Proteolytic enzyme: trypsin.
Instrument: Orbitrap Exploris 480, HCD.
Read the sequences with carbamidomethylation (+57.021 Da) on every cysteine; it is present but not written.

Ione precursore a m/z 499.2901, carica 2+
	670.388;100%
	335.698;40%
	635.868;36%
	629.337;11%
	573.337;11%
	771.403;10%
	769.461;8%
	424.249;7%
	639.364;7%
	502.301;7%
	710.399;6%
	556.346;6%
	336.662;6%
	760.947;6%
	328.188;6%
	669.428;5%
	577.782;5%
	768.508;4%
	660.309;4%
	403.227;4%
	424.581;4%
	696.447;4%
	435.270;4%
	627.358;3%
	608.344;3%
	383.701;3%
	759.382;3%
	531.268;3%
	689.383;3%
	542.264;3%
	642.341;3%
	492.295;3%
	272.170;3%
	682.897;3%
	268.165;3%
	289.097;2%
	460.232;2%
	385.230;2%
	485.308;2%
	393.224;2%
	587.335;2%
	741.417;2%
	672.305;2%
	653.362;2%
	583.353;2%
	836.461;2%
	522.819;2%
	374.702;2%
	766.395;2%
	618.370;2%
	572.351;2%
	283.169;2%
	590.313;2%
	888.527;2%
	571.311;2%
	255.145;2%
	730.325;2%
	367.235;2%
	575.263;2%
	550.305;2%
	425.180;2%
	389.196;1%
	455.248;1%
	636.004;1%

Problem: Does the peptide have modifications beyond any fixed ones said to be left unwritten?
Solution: The answer is no.

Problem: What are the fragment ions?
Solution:
mz,ion
403.23,y3 +VER
502.30,y4 +V
573.34,y5 +A
670.39,y6 +P
335.70,y6 2+
769.46,y7 +V
385.23,y7 2+
328.19,b3 +DLV
653.36,y6-NH3
268.17,internal-VPA
367.24,internal-VPAV

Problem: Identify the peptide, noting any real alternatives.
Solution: DLVPAVVER
Match confidence: very likely, 90%

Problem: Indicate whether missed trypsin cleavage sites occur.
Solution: None were missed.

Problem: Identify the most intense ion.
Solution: It is y6 at m/z 670.388: the last 6 residues (PAVVER), charge 1+.

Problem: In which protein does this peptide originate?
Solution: histidine kinase (MXAN_5715, Q1D0H0), residues 247 to 255.